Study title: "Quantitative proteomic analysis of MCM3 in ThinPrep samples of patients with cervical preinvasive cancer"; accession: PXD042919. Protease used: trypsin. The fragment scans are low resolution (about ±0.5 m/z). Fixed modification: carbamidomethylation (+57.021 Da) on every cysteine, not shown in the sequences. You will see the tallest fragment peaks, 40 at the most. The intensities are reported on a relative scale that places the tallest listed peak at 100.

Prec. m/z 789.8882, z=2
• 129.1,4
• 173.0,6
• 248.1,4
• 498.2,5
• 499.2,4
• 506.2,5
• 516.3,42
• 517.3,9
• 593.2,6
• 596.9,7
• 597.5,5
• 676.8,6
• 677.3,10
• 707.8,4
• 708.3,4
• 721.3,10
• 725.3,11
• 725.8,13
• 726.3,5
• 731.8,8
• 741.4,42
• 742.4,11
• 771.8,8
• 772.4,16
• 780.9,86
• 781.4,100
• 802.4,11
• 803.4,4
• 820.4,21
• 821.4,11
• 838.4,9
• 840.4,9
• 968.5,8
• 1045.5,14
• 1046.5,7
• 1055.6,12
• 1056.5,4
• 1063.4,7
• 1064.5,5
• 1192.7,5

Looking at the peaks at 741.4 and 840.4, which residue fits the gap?
The separation is 99.0, consistent with valine (V) at residue mass 99.1.

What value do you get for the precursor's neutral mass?
1577.762 Da, calculated as (m/z − 1.00728) × 2.

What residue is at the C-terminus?
Lysine [K].

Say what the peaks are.
248.1 (y2+), 516.3 (y5+), 741.4 (y7+), 840.4 (y8+), 968.5 (y9+), 1055.6 (y10+), 1192.7 (y11+), 596.9 (y11++), 677.3 (y12++), 725.8 (y13++), 838.4 (b7+), 1063.4 (b9+), 129.1 (y1-H2O+), 498.2 (y5-H2O+), 506.2 (b4-H2O+), 593.2 (b5-H2O+), 721.3 (b6-H2O+), 820.4 (b7-H2O+), 1045.5 (b9-H2O+), 780.9 (parent-H2O++), 517.3 (y5+ 13C), 742.4 (y7+ 13C), 821.4 (b7-H2O+ 13C), 1056.5 (y10+ 13C), 1064.5 (b9+ 13C)

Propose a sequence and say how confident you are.
EPCHSKVPQPGNTK, probability 99%